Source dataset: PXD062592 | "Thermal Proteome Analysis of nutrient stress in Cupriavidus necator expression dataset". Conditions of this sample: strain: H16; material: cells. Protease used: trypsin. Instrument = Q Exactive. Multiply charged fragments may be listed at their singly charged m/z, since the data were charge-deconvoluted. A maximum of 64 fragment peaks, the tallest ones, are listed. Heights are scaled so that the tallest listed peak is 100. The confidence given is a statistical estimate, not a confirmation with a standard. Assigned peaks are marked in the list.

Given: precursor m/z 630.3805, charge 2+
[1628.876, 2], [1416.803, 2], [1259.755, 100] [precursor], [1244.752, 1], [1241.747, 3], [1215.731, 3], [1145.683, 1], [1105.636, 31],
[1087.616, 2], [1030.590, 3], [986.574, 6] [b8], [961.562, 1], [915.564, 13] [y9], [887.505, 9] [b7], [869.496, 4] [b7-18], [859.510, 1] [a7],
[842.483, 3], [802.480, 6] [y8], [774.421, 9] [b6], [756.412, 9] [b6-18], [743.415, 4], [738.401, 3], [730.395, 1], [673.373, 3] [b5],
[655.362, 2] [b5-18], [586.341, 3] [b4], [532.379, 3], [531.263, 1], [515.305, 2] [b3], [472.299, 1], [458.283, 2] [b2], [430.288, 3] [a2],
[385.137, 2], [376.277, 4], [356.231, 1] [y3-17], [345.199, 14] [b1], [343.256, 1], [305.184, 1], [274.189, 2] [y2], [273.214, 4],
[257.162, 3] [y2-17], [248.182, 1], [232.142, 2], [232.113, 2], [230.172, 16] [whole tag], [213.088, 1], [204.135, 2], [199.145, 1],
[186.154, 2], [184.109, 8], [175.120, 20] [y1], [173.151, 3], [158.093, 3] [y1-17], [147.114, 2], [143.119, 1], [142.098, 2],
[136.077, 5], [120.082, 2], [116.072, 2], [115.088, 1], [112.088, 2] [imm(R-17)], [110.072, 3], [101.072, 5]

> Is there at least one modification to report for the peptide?
Yes. Present: a TMT 6/10/11-plex tag on the N-terminus.

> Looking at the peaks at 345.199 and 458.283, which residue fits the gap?
Observed 113.084, residue mass 113.084, matched to leucine or isoleucine (L/I).

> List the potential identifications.
1. [TMT6plex]-DIGASTLVVR (prob. 99%)

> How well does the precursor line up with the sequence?
With a calculated m/z of 630.3797, the error comes to +1.3 ppm.

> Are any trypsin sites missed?
Missed cleavages: none.

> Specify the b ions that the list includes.
b1, b2, b3, b4, b5, b6, b7 and b8.